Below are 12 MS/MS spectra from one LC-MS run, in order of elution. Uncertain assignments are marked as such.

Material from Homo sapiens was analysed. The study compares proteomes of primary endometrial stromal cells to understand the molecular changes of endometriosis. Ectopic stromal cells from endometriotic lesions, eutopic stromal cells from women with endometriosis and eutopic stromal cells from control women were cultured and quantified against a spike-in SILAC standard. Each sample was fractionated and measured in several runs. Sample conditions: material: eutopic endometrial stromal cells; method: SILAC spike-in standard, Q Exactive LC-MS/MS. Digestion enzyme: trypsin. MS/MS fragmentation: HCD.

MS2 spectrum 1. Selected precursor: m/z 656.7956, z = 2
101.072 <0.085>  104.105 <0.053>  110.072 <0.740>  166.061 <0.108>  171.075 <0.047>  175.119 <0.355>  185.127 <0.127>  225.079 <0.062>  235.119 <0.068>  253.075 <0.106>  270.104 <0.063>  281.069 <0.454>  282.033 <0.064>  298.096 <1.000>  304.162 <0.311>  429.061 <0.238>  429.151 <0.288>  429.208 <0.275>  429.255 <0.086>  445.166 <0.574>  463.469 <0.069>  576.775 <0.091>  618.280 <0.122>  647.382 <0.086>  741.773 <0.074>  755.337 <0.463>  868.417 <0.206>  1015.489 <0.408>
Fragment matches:
ion	m/z
y1 +R	175.119
y2 +E	304.162
y5 +NAE	618.280
y6 +H	755.337
y7 +I	868.417
y8 +F	1015.489
y9²⁺ +H	576.775
b2 +C(cam)H	298.096
b3 +F	445.166
a2	270.104
immonium H	110.072
ID: C(cam)HFIHNAEER - 99%

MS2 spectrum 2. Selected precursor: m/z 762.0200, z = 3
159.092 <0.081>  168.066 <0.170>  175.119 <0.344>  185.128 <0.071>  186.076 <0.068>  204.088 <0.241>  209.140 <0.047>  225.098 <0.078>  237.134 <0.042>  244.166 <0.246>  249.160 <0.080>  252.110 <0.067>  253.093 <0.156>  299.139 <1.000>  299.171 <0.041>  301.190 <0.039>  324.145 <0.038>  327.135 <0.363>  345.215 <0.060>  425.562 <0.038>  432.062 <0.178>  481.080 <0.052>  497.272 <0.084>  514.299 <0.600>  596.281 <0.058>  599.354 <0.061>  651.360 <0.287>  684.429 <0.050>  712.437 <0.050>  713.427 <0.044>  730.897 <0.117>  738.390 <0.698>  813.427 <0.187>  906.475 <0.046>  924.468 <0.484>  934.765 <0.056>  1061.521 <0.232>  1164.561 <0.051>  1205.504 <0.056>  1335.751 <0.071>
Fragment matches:
ion	m/z
y1 +R	175.119
y4 +PLE	514.299
y5 +H	651.360
y6 +S	738.390
y7 +W	924.468
y8 +H	1061.521
b2 +YY	327.135
y4-NH3	497.272
a2	299.139
internal SH	225.098
internal HN	252.110
internal DH	253.093
internal HW	324.145
immonium W	159.092
ID: YYIDHNTNTTHWSHPLER - 90%

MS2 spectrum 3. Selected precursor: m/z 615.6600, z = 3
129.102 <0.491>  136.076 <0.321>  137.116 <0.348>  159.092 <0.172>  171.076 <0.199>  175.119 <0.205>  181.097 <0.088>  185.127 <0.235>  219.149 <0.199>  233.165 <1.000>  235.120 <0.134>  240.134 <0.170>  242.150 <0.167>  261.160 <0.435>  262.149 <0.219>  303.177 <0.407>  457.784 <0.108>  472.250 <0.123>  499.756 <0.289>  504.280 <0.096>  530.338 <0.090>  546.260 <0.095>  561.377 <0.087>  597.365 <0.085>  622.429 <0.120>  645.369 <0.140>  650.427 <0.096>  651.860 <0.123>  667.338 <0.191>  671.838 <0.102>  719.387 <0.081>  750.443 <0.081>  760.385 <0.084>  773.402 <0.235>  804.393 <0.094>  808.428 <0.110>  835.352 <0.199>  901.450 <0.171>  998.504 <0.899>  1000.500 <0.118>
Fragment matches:
ion	m/z
y1 +R	175.119
y2 +S	262.149
y4 +LE	504.280
y5 +Y	667.338
y6 +H	804.393
y7 +P	901.450
y8 +P	998.504
y8²⁺	499.756
y11²⁺ +SEK	671.838
b2 +FI	261.160
a2	233.165
internal PH	235.120
internal IQ	242.150
immonium Y	136.076
ID: FIIQSEKPPHYLESR with an M+1 precursor - 85%

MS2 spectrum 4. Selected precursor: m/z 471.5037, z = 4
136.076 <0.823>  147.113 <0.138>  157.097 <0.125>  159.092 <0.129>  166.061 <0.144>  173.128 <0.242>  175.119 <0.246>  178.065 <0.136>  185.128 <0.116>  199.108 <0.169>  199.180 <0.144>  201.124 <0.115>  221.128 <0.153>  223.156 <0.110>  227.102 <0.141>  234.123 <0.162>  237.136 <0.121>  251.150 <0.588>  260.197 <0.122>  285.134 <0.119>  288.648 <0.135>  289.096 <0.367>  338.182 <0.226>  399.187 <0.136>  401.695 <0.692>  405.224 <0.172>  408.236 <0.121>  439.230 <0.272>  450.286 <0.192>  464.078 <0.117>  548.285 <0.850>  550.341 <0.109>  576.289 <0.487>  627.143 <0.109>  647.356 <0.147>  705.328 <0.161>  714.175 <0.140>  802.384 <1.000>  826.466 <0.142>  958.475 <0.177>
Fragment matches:
ion	m/z
y1 +R	175.119
y2 +Y	338.182
y3 +T	439.230
y4 +H	576.289
y4²⁺	288.648
y5 +E	705.328
y6 +P	802.384
y6²⁺	401.695
y8 +GV	958.475
b3 +(carb)-KHV	408.236
internal VG	157.097
internal TV-CO	173.128
internal PE-CO	199.108
internal TV	201.124
internal PE	227.102
internal HV	237.136
immonium Y	136.076
ID: (carb)-KHVLFGTVGVPEHTYR - 99%

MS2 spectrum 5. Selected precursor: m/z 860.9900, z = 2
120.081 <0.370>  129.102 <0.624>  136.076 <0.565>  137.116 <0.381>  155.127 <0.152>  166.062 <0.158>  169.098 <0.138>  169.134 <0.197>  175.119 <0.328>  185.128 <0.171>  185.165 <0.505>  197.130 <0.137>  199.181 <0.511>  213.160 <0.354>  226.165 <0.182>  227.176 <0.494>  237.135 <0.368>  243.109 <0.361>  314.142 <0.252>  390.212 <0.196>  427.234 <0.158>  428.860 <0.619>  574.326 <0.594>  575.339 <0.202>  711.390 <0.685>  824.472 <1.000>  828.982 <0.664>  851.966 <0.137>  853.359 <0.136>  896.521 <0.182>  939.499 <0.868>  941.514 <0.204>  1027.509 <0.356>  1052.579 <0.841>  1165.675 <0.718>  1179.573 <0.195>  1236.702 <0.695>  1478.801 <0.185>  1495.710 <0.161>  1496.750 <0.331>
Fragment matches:
ion	m/z
y1 +R	175.119
y4 +GSA	390.212
y6 +AL	574.326
y7 +H	711.390
y8 +L	824.472
y9 +D	939.499
y10 +L	1052.579
y11 +L	1165.675
y12 +A	1236.702
y14 +NQ	1478.801
b8	896.521
internal AL	185.128
internal LL-CO	199.181
internal LL	227.176
internal NQ	243.109
ID: KLNQALLDLHALGSAR with an M+1 precursor - 90%

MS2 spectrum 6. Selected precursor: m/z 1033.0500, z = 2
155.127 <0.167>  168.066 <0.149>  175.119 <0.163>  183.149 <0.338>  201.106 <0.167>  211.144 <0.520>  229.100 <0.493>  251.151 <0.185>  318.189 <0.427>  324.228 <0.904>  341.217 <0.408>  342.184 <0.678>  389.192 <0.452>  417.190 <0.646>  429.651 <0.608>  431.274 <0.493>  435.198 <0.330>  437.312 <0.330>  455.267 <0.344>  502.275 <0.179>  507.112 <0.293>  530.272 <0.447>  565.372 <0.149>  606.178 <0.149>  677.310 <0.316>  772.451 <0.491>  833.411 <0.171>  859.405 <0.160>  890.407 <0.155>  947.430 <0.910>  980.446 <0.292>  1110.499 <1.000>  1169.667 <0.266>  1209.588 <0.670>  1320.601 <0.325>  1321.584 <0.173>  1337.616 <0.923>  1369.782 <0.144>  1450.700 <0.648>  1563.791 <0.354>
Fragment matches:
ion	m/z
y1 +R	175.119
y8	890.407
y9 +G	947.430
y10 +Y	1110.499
y11 +V	1209.588
y12 +Q	1337.616
y13 +I	1450.700
y14 +L	1563.791
y12-NH3	1320.601
internal PLL	324.228
internal IQV	341.217
internal PLLI	437.312
internal PLLIQ	565.372
ID: KYPLLIQVYGGPC(cam)SQSVR - 90%

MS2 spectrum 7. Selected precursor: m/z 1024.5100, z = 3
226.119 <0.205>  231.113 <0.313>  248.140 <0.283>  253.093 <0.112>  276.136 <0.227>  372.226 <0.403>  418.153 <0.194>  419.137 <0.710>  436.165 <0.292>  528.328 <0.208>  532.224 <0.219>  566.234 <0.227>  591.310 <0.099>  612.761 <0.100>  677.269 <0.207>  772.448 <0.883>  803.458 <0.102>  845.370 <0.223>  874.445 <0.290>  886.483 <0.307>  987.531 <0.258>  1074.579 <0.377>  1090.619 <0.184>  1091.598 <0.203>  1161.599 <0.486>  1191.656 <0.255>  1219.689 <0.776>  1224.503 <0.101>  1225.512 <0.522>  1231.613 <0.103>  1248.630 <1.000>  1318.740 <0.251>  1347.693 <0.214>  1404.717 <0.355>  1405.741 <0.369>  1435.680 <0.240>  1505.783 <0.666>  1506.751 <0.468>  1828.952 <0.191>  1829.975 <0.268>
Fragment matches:
ion	m/z
y3 +PQK	372.226
y4 +R	528.328
y6 +PF	772.448
y7 +N	886.483
y8 +T	987.531
y9 +S	1074.579
y10 +S	1161.599
y11 +S	1248.630
y12 +V	1347.693
y13 +G	1404.717
y14 +T	1505.783
b2 +QF	276.136
b3 +C(cam)	436.165
y11-NH3	1231.613
b3-H2O	418.153
b3-NH3	419.137
b4-NH3	532.224
b7-NH3	845.370
b10-H2O	1224.503
b10-NH3	1225.512
b10-H2O²⁺	612.761
a2	248.140
internal PQ	226.119
internal HD	253.093
ID: QFC(cam)LQNAQHDPLLTGVSSSTNPFRPQK with an M+1 precursor - 85%

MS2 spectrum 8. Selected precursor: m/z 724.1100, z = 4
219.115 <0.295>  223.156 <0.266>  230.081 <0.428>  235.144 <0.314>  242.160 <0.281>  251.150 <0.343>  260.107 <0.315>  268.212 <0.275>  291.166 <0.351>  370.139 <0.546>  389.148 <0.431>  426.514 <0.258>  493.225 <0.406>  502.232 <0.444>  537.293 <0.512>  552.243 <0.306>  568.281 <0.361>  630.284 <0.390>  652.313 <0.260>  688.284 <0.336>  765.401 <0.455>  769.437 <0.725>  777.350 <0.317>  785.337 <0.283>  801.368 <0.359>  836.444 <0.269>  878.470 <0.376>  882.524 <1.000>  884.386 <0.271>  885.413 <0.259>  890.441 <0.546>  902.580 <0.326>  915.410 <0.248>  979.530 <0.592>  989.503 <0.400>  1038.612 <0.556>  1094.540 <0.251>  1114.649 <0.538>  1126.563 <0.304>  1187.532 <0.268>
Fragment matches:
ion	m/z
y3 +GSK	291.166
y5 +SD	493.225
y6 +H	630.284
y7 +F	777.350
y8 +L	890.441
y9 +V	989.503
y10 +H	1126.563
b2 +VC(cam)	260.107
b10	1094.540
ID: VC(cam)GNERPAPIQ(deam)SIGSSLHVLFHSDGSK - 45%; VC(cam)GNERPAPIQSIGSSLHVLFHSDGSK with an M+1 precursor - 35%; VC(cam)GN(deam)ERPAPIQSIGSSLHVLFHSDGSK - 5%

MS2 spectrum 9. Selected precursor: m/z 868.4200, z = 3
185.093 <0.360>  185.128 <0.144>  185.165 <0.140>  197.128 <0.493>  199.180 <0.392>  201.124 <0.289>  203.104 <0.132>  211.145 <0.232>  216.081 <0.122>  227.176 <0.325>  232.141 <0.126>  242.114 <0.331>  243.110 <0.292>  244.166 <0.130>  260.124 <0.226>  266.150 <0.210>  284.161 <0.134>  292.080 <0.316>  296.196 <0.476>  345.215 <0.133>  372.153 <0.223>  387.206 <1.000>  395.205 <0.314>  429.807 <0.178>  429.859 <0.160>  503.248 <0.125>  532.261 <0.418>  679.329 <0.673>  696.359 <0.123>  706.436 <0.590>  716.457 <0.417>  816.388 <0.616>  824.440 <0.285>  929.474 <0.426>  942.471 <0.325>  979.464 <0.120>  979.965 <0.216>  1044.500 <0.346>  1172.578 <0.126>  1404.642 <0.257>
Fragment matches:
ion	m/z
y2 +GR	232.141
y3 +Y	395.205
y4 +H	532.261
y5 +F	679.329
y6 +H	816.388
y7 +I	929.474
y8 +D	1044.500
y9 +Q	1172.578
y11 +TM	1404.642
y16²⁺	979.464
b2 +LL	227.176
b3 +C(cam)	387.206
b7-H2O	824.440
a2	199.180
internal PV	197.128
internal C(cam)M	292.080
internal PVV	296.196
y16²⁺ 13C	979.965
ID: LLC(cam)MKPVVEETMQDIHFHYGR - 99%

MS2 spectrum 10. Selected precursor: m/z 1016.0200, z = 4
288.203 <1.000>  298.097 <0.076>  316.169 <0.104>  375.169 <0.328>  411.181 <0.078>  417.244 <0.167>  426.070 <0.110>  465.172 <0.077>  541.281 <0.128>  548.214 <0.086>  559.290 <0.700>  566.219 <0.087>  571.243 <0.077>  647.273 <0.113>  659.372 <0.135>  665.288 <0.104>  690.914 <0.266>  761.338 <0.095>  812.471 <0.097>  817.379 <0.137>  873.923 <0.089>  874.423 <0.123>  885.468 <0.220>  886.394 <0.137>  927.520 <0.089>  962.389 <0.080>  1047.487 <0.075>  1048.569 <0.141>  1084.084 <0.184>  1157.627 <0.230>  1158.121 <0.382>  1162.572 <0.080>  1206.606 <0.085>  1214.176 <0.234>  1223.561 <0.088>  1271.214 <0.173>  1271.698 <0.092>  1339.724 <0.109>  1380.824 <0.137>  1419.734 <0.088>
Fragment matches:
ion	m/z
y2 +LR	288.203
y3 +E	417.244
y5 +LE	659.372
y7 +PE	885.468
y11	1380.824
y11²⁺	690.914
y13²⁺ +KD	812.471
y15²⁺ +TE	927.520
y17²⁺ +NQ	1048.569
y18²⁺ +A	1084.084
y19²⁺ +F	1157.627
y20²⁺ +L	1214.176
b3 +AIM	316.169
b5 +KD	559.290
b8 +PDD	886.394
b11 +HTV	1223.561
b14²⁺ +C(cam)HL	817.379
b15²⁺ +L	873.923
b5-H2O	541.281
internal C(cam)H	298.097
internal MKD	375.169
internal C(cam)HL	411.181
internal PDDH	465.172
internal PDDHT	566.219
internal PDDHTV	665.288
b15²⁺ 13C	874.423
y19²⁺ 13C	1158.121
ID: AIMKDPDDHTVC(cam)HLLFANQTEKDILLRPELEELR with an M+1 precursor - 90%

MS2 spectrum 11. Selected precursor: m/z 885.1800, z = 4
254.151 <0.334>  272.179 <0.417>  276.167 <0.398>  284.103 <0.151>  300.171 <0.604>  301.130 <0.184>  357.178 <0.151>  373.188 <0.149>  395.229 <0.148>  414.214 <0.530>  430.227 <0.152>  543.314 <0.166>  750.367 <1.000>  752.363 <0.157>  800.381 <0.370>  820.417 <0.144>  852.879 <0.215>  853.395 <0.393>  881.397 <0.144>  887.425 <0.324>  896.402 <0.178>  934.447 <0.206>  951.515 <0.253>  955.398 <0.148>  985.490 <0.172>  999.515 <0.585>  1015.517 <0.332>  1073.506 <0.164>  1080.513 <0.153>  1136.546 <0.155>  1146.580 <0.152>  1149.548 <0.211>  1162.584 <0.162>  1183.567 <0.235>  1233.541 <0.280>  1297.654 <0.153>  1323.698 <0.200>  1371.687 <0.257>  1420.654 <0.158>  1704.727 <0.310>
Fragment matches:
ion	m/z
y3 +TFK	395.229
y6 +PEE	750.367
y7 +H	887.425
y8 +W	1073.506
y9 +C(cam)	1233.541
y14²⁺	852.879
y15²⁺ +S	896.402
b2 +IW	300.171
b3 +N	414.214
a2	272.179
internal WN	301.130
internal NLE	357.178
ID: IWNLEGVQTAHFVLHSPGMSVC(cam)WHPEETFK with an M+1 precursor - 90%

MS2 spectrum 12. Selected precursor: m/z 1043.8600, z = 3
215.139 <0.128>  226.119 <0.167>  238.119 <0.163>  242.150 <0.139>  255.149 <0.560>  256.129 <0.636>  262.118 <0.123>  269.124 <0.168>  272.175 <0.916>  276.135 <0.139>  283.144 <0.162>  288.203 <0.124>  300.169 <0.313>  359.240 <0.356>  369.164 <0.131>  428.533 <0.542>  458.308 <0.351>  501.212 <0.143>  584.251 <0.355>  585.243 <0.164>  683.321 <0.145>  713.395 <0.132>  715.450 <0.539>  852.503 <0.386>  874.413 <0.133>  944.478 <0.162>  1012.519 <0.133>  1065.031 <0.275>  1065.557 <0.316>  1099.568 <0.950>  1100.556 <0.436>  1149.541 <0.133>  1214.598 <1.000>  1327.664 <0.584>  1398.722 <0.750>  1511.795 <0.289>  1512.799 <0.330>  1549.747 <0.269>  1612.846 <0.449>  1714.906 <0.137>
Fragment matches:
ion	m/z
y2 +LR	288.203
y3 +A	359.240
y4 +V	458.308
y7 +GTV	715.450
y8 +H	852.503
y9 +C(cam)	1012.519
y10 +S	1099.568
y11 +D	1214.598
y12 +I	1327.664
y13 +A	1398.722
y14 +L	1511.795
y15 +T	1612.846
y20²⁺	1065.557
b2 +WL	300.169
a2	272.175
internal LT	215.139
internal PAS-H2O	238.119
internal PAS	256.129
internal PASMN	501.212
y14 13C	1512.799
ID: WLPASMNTVSTQ(deam)SLTLAIDSC(cam)HGTVVALR - 80%; WLPASMN(deam)TVSTQSLTLAIDSC(cam)HGTVVALR - 15%
Too few site-determining ions to place the modification firmly.